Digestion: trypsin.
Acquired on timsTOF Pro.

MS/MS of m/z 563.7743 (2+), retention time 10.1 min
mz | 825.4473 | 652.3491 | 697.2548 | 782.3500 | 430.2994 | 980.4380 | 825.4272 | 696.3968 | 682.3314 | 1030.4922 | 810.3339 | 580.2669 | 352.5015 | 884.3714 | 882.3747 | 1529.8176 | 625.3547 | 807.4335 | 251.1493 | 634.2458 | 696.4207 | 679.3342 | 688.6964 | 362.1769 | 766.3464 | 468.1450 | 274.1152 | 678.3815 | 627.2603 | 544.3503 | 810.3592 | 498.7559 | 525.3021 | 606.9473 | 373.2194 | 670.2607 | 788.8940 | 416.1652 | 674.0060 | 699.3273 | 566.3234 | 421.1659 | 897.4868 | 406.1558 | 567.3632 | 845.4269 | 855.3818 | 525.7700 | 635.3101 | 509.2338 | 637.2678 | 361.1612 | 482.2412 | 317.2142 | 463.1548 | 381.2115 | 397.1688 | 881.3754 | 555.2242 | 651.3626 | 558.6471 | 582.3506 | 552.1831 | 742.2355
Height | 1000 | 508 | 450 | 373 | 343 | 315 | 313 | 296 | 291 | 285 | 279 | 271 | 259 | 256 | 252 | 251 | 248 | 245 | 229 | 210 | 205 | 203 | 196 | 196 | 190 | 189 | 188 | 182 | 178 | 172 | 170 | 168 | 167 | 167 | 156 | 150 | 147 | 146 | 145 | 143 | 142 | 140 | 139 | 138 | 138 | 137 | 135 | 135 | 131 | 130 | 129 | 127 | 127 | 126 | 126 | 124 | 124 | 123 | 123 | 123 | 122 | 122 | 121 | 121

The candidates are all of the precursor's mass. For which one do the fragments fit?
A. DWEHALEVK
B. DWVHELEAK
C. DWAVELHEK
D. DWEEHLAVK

Final answer: D, DWEEHLAVK. How many b and y ions match? 4 for A, 2 for B, 2 for C and 9 for D.

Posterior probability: 99%
What each peak is: 317.2142: y3 | 430.2994: y4 | 567.3632: y5 | 696.3968: y6 | 825.4473: y7 | 697.2548: b5 | 810.3339: b6 | 881.3754: b7 | 980.4380: b8 | 678.3815: y6-H2O | 807.4335: y7-H2O | 274.1152: a2 | 509.2338: int. EEHL